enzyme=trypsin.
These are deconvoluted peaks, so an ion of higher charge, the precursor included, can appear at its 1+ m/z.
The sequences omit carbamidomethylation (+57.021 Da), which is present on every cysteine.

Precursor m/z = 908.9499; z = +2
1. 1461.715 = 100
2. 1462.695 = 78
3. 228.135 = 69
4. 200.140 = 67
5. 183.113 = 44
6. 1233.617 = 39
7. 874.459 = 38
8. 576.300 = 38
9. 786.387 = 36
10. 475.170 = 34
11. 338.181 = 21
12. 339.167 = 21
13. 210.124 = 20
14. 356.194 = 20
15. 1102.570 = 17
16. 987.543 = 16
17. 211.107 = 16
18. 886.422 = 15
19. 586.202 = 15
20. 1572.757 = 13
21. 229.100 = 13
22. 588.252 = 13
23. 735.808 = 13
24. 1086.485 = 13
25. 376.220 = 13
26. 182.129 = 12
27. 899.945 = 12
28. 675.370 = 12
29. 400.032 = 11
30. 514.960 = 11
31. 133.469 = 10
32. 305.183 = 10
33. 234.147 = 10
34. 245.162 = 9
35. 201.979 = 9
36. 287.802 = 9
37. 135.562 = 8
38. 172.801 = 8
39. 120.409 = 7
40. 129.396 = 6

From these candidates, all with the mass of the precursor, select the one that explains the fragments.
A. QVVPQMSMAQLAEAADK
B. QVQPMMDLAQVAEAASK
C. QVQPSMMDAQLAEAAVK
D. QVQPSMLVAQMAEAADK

The answer is QVQPMMDLAQVAEAASK, option B.

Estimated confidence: firm, 99%
Marked peaks: {"234.147": "y2 +SK", "305.183": "y3 +A", "376.220": "y4 +A", "576.300": "y6 +AE", "675.370": "y7 +V", "874.459": "y9 +AQ", "987.543": "y10 +L", "1102.570": "y11 +D", "1233.617": "y12 +M", "1461.715": "y14 +PM", "228.135": "b2 +QV", "356.194": "b3 +Q", "1572.757": "y15-NH3", "210.124": "b2-H2O", "211.107": "b2-NH3", "338.181": "b3-H2O", "339.167": "b3-NH3", "200.140": "a2", "899.945": "precursor-H2O++", "229.100": "internal PM", "475.170": "internal PMMD", "588.252": "internal PMMDL"}